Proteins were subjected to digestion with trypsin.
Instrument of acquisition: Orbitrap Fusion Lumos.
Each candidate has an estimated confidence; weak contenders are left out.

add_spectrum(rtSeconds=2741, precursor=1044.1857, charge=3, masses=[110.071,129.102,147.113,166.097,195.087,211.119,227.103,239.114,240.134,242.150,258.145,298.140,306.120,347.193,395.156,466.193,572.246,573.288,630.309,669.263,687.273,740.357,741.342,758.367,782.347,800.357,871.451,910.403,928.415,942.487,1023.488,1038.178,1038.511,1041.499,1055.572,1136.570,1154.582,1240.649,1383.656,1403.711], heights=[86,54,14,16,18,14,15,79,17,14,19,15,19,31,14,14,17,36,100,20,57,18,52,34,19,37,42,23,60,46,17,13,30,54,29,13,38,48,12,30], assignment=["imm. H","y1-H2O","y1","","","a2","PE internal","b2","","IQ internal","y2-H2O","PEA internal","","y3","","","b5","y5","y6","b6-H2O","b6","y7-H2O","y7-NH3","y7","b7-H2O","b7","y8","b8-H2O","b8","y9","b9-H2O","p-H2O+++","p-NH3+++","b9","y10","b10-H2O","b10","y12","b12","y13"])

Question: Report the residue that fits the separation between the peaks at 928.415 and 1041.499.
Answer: With a residue mass of 113.084, leucine or isoleucine (L/I) matches the gap of 113.084.

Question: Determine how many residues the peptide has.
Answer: 28 amino acid residues.

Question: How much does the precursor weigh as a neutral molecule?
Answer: A neutral mass of 3129.535 Da follows from (m/z − 1.00728) × 3.

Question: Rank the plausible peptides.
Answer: HTEGFDIQLINDSEKYGQLAIQGPEAEK, probability 99%

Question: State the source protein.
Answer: Aminomethyltransferase (gcvT, A0A246ET92), residues 128 to 155.